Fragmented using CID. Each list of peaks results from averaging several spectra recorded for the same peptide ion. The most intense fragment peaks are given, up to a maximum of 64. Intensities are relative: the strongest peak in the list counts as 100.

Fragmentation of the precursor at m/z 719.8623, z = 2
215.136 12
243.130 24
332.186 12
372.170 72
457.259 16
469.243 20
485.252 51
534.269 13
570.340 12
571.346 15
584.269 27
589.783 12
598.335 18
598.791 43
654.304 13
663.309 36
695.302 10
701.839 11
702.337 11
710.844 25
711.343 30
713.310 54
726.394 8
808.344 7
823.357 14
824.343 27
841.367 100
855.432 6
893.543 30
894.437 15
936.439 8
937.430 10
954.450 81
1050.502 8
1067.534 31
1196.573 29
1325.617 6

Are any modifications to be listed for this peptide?
No, there is none to report.

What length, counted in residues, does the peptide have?
Number of residues: 12.

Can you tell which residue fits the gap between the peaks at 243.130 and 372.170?
The separation is 129.040, consistent with glutamate (E) at residue mass 129.043.

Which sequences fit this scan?
IEELLQEDHNAK
Est. probability: 99%

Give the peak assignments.
a2 215.136
b2 243.130
y3 332.186
b3 372.170
a4 457.259
y4 469.243
b4 485.252
y9++ 534.269
a5 570.340
y5 584.269
y10-H2O++ 589.783
b5 598.335
y10++ 598.791
y11-H2O++ 654.304
y11++ 663.309
y6-H2O 695.302
prec-H2O++ 710.844
prec-NH3++ 711.343
y6 713.310
b6 726.394
y7-H2O 823.357
y7-NH3 824.343
y7 841.367
b7 855.432
y8-H2O 936.439
y8-NH3 937.430
y8 954.450
y9-NH3 1050.502
y9 1067.534
y10 1196.573
y11 1325.617

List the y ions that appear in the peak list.
y3, y4, y5, y6, y7, y8, y9, y10 and y11.

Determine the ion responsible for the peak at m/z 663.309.
m/z 663.309 = y11++; the last 11 residues (EELLQEDHNAK), charge 2+.